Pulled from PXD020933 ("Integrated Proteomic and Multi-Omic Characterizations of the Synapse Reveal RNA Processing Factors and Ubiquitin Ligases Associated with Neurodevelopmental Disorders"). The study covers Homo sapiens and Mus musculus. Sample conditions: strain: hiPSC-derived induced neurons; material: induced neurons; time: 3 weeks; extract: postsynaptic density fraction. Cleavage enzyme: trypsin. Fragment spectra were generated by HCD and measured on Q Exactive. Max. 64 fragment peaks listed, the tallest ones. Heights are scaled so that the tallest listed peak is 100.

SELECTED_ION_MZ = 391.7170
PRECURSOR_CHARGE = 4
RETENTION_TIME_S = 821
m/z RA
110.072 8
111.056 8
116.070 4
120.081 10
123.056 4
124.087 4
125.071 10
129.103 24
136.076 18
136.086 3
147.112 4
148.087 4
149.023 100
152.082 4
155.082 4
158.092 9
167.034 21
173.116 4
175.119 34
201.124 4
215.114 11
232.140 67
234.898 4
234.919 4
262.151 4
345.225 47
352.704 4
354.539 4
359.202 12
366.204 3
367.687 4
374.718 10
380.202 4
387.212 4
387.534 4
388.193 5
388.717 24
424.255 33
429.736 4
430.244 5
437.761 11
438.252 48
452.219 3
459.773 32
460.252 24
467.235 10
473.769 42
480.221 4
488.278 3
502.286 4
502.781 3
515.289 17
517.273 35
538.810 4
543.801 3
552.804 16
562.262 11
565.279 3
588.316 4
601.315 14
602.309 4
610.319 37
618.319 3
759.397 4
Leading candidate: THRRPGAVATGDIGR (confidence 99%)
Modifications: none
Formula: C64H110N26O20
Error: -0.0 ppm
Cleavages seen: 8 of 14
Protein: Large ribosomal subunit protein uL3m (MRPL3, P09001)
Organism: Homo sapiens
Order not fixed by the main ion series: T1-A7
Assigned peaks: 175.119 y1, 232.140 y2, 345.225 y3, 173.116 y3(2+), 460.252 y4, 517.273 y5, 618.319 y6, 388.717 b7(2+), 438.252 b8(2+), 473.769 b9(2+), 552.804 b11(2+), 610.319 b12(2+), 158.092 y1-NH3, 215.114 y2-NH3, 111.056 b2-H2O(2+), 759.397 b7-NH3, 380.202 b7-NH3(2+), 429.736 b8-NH3(2+), 515.289 b10-H2O(2+), 543.801 b11-H2O(2+), 601.315 b12-H2O(2+), 387.212 precursor-H2O(4+), 155.082 int. PG, 110.072 H immonium